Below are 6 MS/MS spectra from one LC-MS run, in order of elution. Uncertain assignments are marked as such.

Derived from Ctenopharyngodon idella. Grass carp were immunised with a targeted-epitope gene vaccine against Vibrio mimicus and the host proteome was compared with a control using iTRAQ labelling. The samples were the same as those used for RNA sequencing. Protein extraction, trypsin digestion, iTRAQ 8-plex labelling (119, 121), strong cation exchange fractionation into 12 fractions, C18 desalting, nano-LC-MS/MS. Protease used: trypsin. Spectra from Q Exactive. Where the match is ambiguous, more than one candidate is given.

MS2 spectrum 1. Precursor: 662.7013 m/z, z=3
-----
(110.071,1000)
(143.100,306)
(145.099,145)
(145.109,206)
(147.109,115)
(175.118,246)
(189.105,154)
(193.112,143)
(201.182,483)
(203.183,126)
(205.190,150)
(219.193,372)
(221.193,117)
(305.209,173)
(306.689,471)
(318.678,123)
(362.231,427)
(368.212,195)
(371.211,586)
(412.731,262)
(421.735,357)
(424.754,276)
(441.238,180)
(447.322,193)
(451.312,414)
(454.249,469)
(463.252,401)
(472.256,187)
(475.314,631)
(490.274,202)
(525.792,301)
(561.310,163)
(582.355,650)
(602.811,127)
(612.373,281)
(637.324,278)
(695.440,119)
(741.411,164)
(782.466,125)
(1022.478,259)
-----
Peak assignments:
110.07  H immonium
582.36  y2
475.31  b2
371.21  b4++
306.69  b3++
362.23  b1
451.31  y1
463.25  b6-H2O++
421.74  b5++
612.37  b3
637.32  b9-H2O++
412.73  b5-H2O++
447.32  a2
472.26  b6++
305.21  whole tag
741.41  b4
602.81  b8++
782.47  y4
695.44  y3
Interpretation: [+304.2054]-GIHETTFNSIMK[+304.2054] (prob. 99%)
PTMs: an iTRAQ 8-plex tag on the N-terminus and an iTRAQ 8-plex tag on K12
Error: -2.3 ppm

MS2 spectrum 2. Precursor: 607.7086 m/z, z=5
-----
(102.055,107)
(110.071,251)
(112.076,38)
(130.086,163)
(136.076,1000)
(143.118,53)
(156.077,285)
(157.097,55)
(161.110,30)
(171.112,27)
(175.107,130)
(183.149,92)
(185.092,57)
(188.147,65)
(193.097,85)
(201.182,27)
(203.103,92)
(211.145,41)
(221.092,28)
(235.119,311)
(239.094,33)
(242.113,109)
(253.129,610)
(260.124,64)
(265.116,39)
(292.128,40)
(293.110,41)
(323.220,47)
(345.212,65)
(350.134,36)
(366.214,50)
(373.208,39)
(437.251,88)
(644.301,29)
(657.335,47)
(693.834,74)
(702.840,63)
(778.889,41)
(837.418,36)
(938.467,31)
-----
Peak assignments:
136.08  Y immonium
253.13  y2
235.12  y2-H2O
156.08  y1
110.07  H immonium
102.06  E immonium
183.15  int(PI-CO)
437.25  y4
193.10  int(GY-CO)
157.10  int(GV)
143.12  int(GI-CO)
366.21  y3
657.34  y6
211.15  int(PI)
292.13  int(GYA)
350.13  int(YEG)
938.47  b16++
221.09  int(GY)
171.11  int(GI)
Interpretation: [+304.2054]-TTGIVMDSGDGVTHTVPIYEGYALPH (prob. 60%); another sequence or form (prob. 40%)

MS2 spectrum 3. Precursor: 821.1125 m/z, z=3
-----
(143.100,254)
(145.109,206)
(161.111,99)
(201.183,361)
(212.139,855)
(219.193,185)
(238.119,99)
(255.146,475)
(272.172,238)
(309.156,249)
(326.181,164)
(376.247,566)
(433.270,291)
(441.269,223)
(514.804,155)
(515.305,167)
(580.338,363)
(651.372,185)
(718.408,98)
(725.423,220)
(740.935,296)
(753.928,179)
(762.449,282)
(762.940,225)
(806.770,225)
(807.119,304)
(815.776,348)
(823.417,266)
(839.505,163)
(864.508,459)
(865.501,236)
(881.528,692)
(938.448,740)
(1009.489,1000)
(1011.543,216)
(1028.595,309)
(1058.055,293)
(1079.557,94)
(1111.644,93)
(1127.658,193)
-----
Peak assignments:
1009.49  b8
938.45  b7
881.53  y8
376.25  b1
255.15  y2-NH3
864.51  y8-NH3
580.34  b3
1028.60  y9
433.27  b2
823.42  b6
272.17  y2
441.27  y8++
1127.66  y10
651.37  b4
515.31  y9++ isotope
514.80  y9++
Interpretation: [+304.2054]-AGFAGDDAPRAVFPSIVGRPR as its M+1 isotope (prob. 90%)
PTMs: an iTRAQ 8-plex tag on the N-terminus

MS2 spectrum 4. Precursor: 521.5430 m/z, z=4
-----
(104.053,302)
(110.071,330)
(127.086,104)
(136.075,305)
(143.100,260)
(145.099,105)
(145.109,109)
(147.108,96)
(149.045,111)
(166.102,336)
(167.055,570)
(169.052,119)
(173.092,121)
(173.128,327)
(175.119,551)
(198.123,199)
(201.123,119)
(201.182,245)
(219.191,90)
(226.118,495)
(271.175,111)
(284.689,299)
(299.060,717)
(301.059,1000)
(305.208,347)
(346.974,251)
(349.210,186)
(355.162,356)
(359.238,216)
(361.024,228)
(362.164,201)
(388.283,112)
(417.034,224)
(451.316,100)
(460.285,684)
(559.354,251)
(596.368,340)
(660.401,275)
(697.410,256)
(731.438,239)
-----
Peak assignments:
460.29  y4
175.12  y1
355.16  int(PQE)
596.37  b2
136.08  Y immonium
104.05  M immonium
660.40  y6
697.41  b3
559.35  y5
731.44  y7
359.24  y3
349.21  b3++
271.18  y2-NH3
Interpretation: K[+304.2054]YTPQEVAMATVTALR (prob. 85%); [+304.2054]-KYTPQEVAMATVTALR (prob. 10%)
The fragments leave the site open.
PTMs: an iTRAQ 8-plex tag on K1
Error: -1.0 ppm

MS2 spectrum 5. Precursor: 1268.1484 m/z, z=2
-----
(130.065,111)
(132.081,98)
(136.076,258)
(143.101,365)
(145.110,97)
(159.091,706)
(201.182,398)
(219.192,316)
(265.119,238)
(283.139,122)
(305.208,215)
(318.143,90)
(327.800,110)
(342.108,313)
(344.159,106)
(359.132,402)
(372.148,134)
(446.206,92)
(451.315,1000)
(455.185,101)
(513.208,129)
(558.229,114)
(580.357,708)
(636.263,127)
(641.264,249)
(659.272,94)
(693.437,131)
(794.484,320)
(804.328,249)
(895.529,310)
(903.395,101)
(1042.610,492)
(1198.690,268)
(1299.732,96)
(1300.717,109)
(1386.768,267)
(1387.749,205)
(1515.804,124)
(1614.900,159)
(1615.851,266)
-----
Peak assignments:
451.32  y1
580.36  y2
159.09  W immonium
1042.61  y6
359.13  b3
794.48  y4
895.53  y5
1198.69  y8
1386.77  y10
136.08  Y immonium
641.26  b7-H2O
804.33  b8-H2O
305.21  whole tag
1614.90  y12
693.44  y3
1515.80  y11
558.23  b6
903.40  b9-H2O
1299.73  y9
659.27  b7
Interpretation: WGDAGATYVVESTGVFTTIEK[+304.2054] (prob. 99%)
PTMs: an iTRAQ 8-plex tag on K21
Error: -1.0 ppm

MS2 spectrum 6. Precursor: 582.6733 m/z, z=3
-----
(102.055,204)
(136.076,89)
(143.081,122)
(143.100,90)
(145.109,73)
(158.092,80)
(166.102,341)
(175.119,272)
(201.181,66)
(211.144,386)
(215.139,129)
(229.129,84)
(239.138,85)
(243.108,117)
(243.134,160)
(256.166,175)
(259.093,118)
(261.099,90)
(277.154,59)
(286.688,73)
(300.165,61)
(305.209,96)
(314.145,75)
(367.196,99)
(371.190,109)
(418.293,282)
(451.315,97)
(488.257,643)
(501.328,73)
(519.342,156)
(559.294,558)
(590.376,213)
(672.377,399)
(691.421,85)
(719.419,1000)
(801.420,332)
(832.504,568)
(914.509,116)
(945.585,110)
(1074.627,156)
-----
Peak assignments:
719.42  b4
488.26  y5
832.50  b5
559.29  y6
672.38  y7
801.42  y8
418.29  b1
175.12  y1
590.38  b3
102.06  E immonium
243.13  int(EI)
1074.63  b7
519.34  b2
215.14  int(EI-CO)
143.08  int(AA)
243.11  int(AGN)
914.51  y9
945.59  b6
371.19  int(ELAG)
305.21  whole tag
229.13  y2-NH3
158.09  y1-NH3
314.15  int(AGNA)
501.33  b2-H2O
300.17  y3-NH3
Interpretation: [+304.2054]-LTAEILELAGNAAR (prob. 99%)
PTMs: an iTRAQ 8-plex tag on the N-terminus
Error: -0.5 ppm